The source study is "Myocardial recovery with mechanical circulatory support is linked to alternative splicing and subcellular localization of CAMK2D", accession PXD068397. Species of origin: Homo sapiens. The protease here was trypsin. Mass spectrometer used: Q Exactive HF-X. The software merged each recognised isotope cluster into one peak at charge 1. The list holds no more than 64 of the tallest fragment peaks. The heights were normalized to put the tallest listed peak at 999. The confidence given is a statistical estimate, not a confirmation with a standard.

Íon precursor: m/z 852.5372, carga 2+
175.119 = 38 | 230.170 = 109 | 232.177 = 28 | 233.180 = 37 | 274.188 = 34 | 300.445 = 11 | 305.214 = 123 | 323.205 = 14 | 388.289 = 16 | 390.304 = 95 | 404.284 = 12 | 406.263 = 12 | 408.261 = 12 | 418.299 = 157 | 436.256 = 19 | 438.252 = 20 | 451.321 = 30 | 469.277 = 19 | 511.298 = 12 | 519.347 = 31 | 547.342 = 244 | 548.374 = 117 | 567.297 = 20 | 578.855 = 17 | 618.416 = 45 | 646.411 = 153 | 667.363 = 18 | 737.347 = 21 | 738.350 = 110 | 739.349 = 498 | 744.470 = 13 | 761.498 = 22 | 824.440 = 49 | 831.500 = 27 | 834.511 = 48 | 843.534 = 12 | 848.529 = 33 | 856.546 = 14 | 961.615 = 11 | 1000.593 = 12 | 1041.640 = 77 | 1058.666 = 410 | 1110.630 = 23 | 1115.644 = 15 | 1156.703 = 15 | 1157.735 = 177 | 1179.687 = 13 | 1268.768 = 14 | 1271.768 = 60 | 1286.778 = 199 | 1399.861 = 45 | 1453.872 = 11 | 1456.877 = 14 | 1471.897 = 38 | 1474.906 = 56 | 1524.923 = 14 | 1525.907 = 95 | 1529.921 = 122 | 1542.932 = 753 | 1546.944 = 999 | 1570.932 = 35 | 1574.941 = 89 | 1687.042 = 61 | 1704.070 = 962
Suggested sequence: (tmtpro)-IEVPISGRPK(tmtpro)
Confidence: confident
Other candidates: none in contention
Elemental formula: C65[13C]14H136N16[15N]4O20
Error: +0.4 ppm
Matched intensity: 46%
Bonds covered: 9 of 9
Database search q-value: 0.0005
From protein: Titin (TTN, Q8WZ42)
Location: 24176-24185
Organism: Homo sapiens
Precursor neutral mass: 1703.060 Da
Ion assignments: 451.321: y(1) +K(tmtpro), 548.374: y(2) +P, 761.498: y(4) +GR, 848.529: y(5) +S, 961.615: y(6) +I, 1058.666: y(7) +P, 1157.735: y(8) +V, 1286.778: y(9) +E, 418.299: b(1) +(tmtpro)-I, 547.342: b(2) +E, 646.411: b(3) +V, 856.546: b(5) +PI, 1000.593: b(7) +SG, 1156.703: b(8) +R, 578.855: b(8)²⁺, 744.470: y(4)-NH3, 831.500: y(5)-NH3, 1041.640: y(7)-NH3, 1268.768: y(9)-H2O, 390.304: a(1), 519.347: a(2), 618.416: a(3), 843.534: p-H2O²⁺, 1704.070: p, 511.298: int PISGR, 305.214: cleaved tag